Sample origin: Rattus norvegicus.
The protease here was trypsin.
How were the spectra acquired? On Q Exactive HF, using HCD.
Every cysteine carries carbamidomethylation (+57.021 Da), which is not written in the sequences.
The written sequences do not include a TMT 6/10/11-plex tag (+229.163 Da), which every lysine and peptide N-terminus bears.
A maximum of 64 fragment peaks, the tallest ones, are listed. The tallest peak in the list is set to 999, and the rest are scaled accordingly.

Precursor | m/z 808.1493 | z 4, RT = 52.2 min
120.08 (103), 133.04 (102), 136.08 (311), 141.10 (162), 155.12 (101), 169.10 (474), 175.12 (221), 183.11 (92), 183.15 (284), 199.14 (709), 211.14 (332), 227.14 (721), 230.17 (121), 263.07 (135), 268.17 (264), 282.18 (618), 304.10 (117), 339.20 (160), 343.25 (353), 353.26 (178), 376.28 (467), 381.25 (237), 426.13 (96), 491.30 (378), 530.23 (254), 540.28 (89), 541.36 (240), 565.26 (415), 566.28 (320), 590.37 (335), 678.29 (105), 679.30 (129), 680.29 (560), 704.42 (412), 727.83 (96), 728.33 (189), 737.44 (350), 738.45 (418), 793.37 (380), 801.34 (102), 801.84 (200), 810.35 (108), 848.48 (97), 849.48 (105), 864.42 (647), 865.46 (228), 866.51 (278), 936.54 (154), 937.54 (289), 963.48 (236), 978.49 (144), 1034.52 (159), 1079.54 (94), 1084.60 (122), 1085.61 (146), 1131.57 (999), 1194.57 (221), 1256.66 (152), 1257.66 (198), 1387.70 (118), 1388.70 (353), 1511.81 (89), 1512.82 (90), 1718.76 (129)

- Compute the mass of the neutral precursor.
  3228.568 Da, calculated as (m/z − 1.00728) × 4.

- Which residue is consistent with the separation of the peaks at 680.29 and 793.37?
  Gap of 113.08 observed, consistent with residue mass 113.08 for leucine or isoleucine (L/I).

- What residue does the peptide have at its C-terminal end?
  Arginine, symbol R.

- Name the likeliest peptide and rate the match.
  LPTYCNTDYDM(ox)VPLAVPAVALDSSTDR
Confidence: 0.99
Alternative assignments: none

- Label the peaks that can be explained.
  175.12 y1, 565.26 y5, 680.29 y6, 793.37 y7, 963.48 y9, 1034.52 y10, 1131.57 y11, 566.28 y11++, 1511.81 y15, 343.25 b1, 541.36 b3, 704.42 b4, 978.49 b6, 1079.54 b7, 1194.57 b8, 1718.76 b12, 268.17 internal-AVP, 282.18 internal-PLA, 339.20 internal-AVPA, 381.25 internal-VPLA, 426.13 internal-YDM(ox), 133.04 imm(C(cam)), 136.08 imm(Y), 230.17 cleaved tag, 1512.82 y15 iso1

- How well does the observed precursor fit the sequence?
  The calculated m/z equals 808.1453; accordingly, the error equals +4.9 ppm.